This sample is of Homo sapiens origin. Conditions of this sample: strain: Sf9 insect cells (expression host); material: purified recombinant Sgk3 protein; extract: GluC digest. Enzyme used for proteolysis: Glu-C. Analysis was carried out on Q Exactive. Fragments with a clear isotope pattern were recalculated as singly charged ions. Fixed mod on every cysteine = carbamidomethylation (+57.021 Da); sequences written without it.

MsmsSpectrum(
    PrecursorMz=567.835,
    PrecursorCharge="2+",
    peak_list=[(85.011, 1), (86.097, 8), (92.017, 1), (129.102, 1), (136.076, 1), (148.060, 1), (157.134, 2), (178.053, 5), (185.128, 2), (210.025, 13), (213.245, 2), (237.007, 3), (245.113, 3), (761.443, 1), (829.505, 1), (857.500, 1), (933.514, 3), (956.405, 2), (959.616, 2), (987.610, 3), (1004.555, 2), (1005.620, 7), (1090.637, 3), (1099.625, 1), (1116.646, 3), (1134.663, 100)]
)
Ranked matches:
1) IATYRRLLE | 90%
PTMs: none; Chemical formula: C51H87N15O14; Intensity explained: 72%; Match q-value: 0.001; Precursor neutral mass: 1133.655 Da; Stretches of unproven order: I1-A2, T3-R6
Assigned peaks: 86.10: immonium L/I | 136.08: immonium Y | 148.06: y1 | 157.13: a2 | 185.13: b2 | 761.44: b6 | 857.50: b7-NH3 | 933.51: y7-NH3 | 959.62: a8 | 987.61: b8 | 1004.56: y8-NH3 | 1134.66: p